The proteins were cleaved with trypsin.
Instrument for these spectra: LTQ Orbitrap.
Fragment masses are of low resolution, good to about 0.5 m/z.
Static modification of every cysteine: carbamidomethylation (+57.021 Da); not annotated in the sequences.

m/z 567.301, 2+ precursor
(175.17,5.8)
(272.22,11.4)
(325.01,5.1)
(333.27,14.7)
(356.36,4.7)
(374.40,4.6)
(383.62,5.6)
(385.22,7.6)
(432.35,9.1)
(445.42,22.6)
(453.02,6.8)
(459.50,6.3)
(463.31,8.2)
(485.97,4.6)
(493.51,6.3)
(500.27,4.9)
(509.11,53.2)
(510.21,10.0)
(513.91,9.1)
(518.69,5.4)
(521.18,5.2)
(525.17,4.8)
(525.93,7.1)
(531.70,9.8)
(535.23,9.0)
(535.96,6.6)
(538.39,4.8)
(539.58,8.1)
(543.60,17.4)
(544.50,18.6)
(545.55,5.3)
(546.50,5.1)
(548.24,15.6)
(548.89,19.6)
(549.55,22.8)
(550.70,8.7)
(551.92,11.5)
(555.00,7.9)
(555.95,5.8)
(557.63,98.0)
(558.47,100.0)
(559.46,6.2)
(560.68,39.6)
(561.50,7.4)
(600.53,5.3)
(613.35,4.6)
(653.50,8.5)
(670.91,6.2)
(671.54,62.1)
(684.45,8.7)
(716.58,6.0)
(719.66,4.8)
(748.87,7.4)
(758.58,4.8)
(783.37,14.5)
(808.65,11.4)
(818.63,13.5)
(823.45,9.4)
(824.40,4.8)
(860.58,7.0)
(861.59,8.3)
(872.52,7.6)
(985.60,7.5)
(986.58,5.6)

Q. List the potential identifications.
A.
1. ESVFPAAVSAR | 0.99

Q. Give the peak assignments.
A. 175.17 y1, 333.27 y3, 432.35 y4, 671.54 y7, 818.63 y8, 459.50 y9²⁺, 463.31 b4, 653.50 y7-H2O, 445.42 b4-H2O, 613.35 b6-H2O, 684.45 b7-H2O, 860.58 a9, 558.47 precursor-H2O²⁺

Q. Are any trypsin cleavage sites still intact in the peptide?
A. No missed cleavages.